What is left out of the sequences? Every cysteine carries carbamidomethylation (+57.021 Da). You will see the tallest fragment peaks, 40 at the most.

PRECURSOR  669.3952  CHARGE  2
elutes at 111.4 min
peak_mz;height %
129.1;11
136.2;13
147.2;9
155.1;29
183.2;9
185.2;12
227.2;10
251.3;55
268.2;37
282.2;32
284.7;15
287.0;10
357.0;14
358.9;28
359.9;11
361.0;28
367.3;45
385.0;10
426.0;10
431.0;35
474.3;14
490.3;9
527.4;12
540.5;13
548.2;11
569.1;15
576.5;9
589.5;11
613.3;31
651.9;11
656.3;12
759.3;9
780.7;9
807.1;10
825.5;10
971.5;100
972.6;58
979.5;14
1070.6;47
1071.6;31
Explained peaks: 147.2 (y1); 474.3 (y4); 971.5 (y8); 1070.6 (y9); 268.2 (b2); 367.3 (b3); 979.5 (b8); 490.3 (b8^2); 129.1 (y1-H2O); 251.3 (b2-NH3); 972.6 (y8 M+1); 1071.6 (y9 M+1)
Sequence: [Delta:H(2)C(2)]-LKVPDWVDIVK
Match confidence: 0.80

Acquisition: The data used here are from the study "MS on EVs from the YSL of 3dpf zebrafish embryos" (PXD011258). Material from Danio rerio was analysed. Sample details: material: extracellular vesicles. Cleavage enzyme: trypsin. Recorded with HCD fragmentation (instrument: LTQ Orbitrap). Low-resolution MS/MS; allow 0.5 m/z on fragment masses.